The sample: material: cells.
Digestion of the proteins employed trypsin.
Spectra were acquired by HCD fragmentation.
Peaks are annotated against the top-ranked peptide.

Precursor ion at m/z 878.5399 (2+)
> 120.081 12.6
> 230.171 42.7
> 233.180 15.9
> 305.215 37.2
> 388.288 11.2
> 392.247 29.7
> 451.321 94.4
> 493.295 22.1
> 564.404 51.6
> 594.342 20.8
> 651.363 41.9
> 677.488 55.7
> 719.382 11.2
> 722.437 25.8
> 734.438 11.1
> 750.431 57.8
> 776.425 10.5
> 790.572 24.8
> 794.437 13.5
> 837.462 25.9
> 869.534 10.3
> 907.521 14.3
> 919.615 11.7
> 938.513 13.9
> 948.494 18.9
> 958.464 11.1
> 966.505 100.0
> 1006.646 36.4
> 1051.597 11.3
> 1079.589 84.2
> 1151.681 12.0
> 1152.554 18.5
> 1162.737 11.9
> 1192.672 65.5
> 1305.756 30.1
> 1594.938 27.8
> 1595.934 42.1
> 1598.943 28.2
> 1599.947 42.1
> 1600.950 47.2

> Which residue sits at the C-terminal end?
K = lysine.

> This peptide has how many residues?
Residue count: 11.

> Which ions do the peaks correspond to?
451.32: y1 +K(tmtpro)
564.40: y2 +L
677.49: y3 +L
790.57: y4 +I
919.62: y5 +E
1006.65: y6 +S
1162.74: y8 +GV
392.25: b1 +(tmtpro)-S
493.30: b2 +T
594.34: b3 +T
651.36: b4 +G
750.43: b5 +V
837.46: b6 +S
966.51: b7 +E
1079.59: b8 +I
1192.67: b9 +L
1305.76: b10 +L
948.49: b7-H2O
722.44: a5
938.51: a7
1051.60: a8
869.53: parent-H2O 2+
305.22: whole tag

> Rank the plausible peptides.
(tmtpro)-STTGVSEILLK(tmtpro) (99%)

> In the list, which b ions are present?
b1, b2, b3, b4, b5, b6, b7, b8, b9 and b10.

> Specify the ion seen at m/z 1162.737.
m/z 1162.737 is assigned as y8, that is, the last 8 residues (GVSEILLK), charge 1+.

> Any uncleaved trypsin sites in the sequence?
Missed sites: 0.

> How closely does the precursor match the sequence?
Calc. m/z 878.5392, error +0.8 ppm.